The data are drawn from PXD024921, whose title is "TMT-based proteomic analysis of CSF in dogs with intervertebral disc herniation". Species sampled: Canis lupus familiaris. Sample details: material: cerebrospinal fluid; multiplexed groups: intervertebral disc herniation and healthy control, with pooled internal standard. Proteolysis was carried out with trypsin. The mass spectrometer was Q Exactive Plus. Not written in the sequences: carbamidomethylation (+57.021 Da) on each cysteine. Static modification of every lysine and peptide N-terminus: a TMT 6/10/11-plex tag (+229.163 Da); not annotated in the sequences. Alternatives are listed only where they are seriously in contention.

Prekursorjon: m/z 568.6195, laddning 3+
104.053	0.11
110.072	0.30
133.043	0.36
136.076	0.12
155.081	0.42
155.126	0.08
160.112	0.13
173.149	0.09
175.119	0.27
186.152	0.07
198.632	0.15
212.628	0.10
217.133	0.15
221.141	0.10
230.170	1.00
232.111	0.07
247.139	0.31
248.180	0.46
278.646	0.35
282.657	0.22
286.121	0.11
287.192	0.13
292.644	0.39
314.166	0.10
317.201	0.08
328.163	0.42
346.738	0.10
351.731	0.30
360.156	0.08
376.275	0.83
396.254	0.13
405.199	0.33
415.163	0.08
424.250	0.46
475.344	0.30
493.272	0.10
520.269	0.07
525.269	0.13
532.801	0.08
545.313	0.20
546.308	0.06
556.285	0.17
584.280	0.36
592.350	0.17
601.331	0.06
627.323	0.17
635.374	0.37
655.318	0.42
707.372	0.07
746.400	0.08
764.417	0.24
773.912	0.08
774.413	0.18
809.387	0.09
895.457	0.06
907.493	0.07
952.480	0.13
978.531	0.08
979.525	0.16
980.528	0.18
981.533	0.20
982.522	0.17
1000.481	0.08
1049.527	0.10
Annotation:
m/z 230.170: cleaved tag
m/z 376.275: y1
m/z 424.250: b2
m/z 655.318: b4
m/z 155.081: internal PG
m/z 328.163: b4^2+
m/z 292.644: b3^2+
m/z 635.374: y3
m/z 584.280: b3
m/z 133.043: imm(C(cam))
m/z 405.199: b6^2+
m/z 475.344: y2
m/z 110.072: imm(H)
m/z 764.417: y4
m/z 627.323: a4
m/z 556.285: a3
m/z 525.269: y7^2+
m/z 396.254: a2
m/z 952.480: y6
m/z 287.192: b1
m/z 104.053: imm(M)
m/z 286.121: internal PGM
m/z 212.628: b2^2+
m/z 1049.527: y7
m/z 809.387: b6
m/z 415.163: internal PGME
m/z 746.400: y4-H2O
m/z 895.457: y5
Assignment: GHCAPGMECVK
Confidence: 99%
Runners-up: none found
PTMs: only the fixed ones
Molecular formula: C65[13C]8H120N18[15N]2O20S3
Monoisotopic mass: 1702.8359 Da
Error: +0.5 ppm
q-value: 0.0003
Source protein: Insulin-like growth factor-binding protein 7 (IGFBP7, A0A8I3P1V2)
Protein positions: 79-89
Species: Canis lupus
Neutral mass: 1702.837 Da